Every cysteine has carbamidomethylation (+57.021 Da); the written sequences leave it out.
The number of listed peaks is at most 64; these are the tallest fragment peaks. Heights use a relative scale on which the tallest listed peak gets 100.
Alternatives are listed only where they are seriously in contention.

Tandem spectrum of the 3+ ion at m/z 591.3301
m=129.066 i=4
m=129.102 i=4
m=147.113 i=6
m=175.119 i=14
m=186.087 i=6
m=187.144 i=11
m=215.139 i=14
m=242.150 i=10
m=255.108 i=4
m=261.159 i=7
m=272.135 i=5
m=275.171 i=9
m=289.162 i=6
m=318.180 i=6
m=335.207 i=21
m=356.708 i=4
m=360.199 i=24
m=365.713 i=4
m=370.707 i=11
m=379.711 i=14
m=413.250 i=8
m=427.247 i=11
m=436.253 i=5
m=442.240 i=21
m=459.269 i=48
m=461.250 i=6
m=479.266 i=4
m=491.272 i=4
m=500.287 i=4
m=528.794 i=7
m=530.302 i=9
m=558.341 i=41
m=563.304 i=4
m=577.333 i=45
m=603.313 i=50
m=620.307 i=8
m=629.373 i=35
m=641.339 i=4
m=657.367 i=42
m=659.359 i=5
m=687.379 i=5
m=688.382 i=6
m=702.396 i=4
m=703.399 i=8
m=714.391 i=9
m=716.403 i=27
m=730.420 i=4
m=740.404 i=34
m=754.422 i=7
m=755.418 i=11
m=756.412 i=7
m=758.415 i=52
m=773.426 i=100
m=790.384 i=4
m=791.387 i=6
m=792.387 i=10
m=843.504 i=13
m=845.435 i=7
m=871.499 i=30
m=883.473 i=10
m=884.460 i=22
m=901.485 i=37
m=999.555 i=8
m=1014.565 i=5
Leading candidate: SRQSVVTLQGSAVVANR (very strong, 99%)
Formula: C73H130N26O25
Cleavages seen: 11 of 16
Protein match: Protein phosphatase Slingshot homolog 3 (SSH3, Q8TE77)
Position in protein: 599-615
Protein's organism: Homo sapiens
Neutral mass: 1770.968 Da
Residues the ladder does not order: S1-V6
Fragment assignments: y1 = 175.119, QG internal = 186.087, TL-CO internal = 187.144, TL internal = 215.139, LQ internal = 242.150, y2-NH3 = 272.135, y2 = 289.162, y3 = 360.199, b7-H2O²⁺ = 370.707, b7²⁺ = 379.711, b8-H2O²⁺ = 427.247, b8²⁺ = 436.253, y4-NH3 = 442.240, y4 = 459.269, b9-H2O²⁺ = 491.272, b9²⁺ = 500.287, b10²⁺ = 528.794, y5 = 558.341, b11-H2O²⁺ = 563.304, y6 = 629.373, b6 = 657.367, y7 = 716.403, a7 = 730.420, b7-H2O = 740.404, y8-H2O = 755.418, b7 = 758.415, y8 = 773.426, a8 = 843.504, b8 = 871.499, y9-H2O = 883.473, y9-NH3 = 884.460, y9 = 901.485, b9 = 999.555, y10 = 1014.565

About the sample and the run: Source organism: Homo sapiens. Digested with trypsin. The experiment used HCD for fragmentation.